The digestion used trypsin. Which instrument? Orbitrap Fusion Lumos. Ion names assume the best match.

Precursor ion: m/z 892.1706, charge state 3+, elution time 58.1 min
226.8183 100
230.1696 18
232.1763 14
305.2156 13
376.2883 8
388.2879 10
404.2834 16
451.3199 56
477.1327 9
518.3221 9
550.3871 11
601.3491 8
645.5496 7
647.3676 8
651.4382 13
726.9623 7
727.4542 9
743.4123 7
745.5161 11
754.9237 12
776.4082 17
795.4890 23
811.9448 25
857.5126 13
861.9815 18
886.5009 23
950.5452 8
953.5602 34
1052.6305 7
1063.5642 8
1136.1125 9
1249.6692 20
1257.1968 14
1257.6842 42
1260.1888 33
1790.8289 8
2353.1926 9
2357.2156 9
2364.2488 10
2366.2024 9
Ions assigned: y1 (451.3199), y2 (550.3871), y3 (651.4382), y5 (795.4890), y7 (953.5602), y8 (1052.6305), y15^2 (1136.1125), b1 (404.2834), b2 (518.3221), b3 (647.3676), b4 (776.4082), b7^2 (754.9237), b8^2 (811.9448), a1 (376.2883), precursor-NH3^3 (886.5009), cleaved tag (305.2156)
Proposed sequence: [TMTpro]-VNEEWK[TMTpro]NNVGTGSTVK[TMTpro]
Confidence: 99%
Calculated monoisotopic mass: 2673.4908 Da | Error: -0.3 ppm | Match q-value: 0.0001